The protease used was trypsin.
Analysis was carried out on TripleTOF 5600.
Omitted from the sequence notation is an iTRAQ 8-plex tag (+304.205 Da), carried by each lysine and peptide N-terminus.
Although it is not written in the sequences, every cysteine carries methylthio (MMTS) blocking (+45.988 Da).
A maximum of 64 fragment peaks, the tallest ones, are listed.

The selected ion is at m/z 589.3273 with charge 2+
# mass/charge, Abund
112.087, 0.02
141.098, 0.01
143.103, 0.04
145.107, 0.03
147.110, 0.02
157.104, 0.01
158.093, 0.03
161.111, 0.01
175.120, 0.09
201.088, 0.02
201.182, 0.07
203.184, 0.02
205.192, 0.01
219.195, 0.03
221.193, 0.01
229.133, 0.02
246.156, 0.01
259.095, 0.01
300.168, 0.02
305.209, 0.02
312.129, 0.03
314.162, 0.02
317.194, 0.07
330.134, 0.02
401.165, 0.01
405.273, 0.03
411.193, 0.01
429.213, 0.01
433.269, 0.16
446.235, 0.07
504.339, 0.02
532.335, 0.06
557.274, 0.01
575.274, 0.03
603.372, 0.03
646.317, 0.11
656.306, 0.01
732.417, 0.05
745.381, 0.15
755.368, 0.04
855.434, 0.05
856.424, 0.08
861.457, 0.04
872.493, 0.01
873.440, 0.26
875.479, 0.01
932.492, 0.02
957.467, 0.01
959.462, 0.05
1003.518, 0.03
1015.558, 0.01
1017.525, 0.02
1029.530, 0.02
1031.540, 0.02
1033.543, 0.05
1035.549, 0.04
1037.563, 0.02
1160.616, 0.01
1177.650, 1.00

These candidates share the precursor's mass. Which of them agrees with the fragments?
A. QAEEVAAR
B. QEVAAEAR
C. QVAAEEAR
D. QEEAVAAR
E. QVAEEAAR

Option E: QVAEEAAR.

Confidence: 99%
Fragment matches: 112.087: Imm-R-NH3, 158.093: y1-NH3, 175.120: y1, 229.133: y2-NH3, 246.156: y2, 300.168: y3-NH3, 305.209: cleaved tag, 317.194: y3, 401.165: int(AEEA), 405.273: a1, 429.213: y4-NH3, 433.269: b1, 446.235: y4, 504.339: a2, 532.335: b2, 557.274: y5-H2O, 575.274: y5, 603.372: b3, 646.317: y6, 732.417: b4, 745.381: y7, 861.457: b5, 932.492: b6, 1003.518: b7, 1177.650: prec